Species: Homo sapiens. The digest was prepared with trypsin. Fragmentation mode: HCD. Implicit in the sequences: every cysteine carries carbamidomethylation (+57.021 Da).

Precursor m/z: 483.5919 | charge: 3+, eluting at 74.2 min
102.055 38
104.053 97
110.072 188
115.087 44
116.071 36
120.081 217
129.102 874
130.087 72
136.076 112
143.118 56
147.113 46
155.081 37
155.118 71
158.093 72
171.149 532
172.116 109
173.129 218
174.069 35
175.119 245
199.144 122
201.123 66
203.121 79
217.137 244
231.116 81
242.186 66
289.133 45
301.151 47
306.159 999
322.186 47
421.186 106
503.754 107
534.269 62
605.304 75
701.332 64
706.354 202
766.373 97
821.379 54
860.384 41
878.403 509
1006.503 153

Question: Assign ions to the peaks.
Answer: 104.053 is immonium M | 158.093 is y1-NH3 | 171.149 is a2 | 175.119 is y1 | 199.144 is b2 | 203.121 is internal VM-CO | 231.116 is internal VM | 242.186 is internal LK | 289.133 is y2-NH3 | 301.151 is internal KGD | 306.159 is y2 | 421.186 is y3 | 503.754 is y9 2+ | 534.269 is y4 | 605.304 is y5 | 706.354 is y6 | 821.379 is y7 | 860.384 is y8-H2O | 878.403 is y8 | 1006.503 is y9

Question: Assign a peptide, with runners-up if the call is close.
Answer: VVMLKGDTALDMR, secure, 99%

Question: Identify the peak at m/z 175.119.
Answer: Identity of m/z 175.119: y1 - the last residue (R), charge 1+.

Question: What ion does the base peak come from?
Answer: Ion: y2. m/z: 306.159. Corresponds to the last 2 residues (MR), charge 1+.